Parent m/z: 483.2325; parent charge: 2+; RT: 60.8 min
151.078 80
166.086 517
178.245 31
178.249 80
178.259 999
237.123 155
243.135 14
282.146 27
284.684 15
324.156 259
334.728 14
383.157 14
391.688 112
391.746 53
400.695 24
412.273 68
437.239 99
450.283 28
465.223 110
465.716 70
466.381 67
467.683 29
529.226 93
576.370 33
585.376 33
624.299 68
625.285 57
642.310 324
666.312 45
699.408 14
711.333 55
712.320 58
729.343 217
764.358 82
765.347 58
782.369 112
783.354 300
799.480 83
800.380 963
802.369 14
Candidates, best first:
  EAVDNLSAF	0.99
Modified residues: none
Molecular formula: C42H64N10O16
Monoisotopic mass: 964.4502 Da
Mass error: +0.3 ppm
Explained intensity: 61%
Backbone bonds with an ion: 5 of 8
Protein: Talin-1 (TLN1, Q9Y490)
Order not shown by the fragments: E1-V3, D4-N5
Assignments: 166.09 is y1; 237.12 is y2; 282.15 is b3-H2O; 324.16 is y3; 437.24 is y4; 529.23 is b5; 624.30 is b6-H2O; 625.29 is b6-NH3; 642.31 is b6; 666.31 is y6; 711.33 is b7-H2O; 712.32 is b7-NH3; 729.34 is b7; 782.37 is b8-H2O; 783.35 is b8-NH3; 800.38 is b8

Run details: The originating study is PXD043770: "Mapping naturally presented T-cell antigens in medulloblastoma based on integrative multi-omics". The material is from Homo sapiens. Conditions of this sample: material: brain tumor tissue; clinical group: medulloblastoma; extract: HLA class I immunoprecipitation (W6/32). Protease digestion: not performed. Mass spectrometer: Orbitrap Fusion Lumos. Fragmentation method: CID.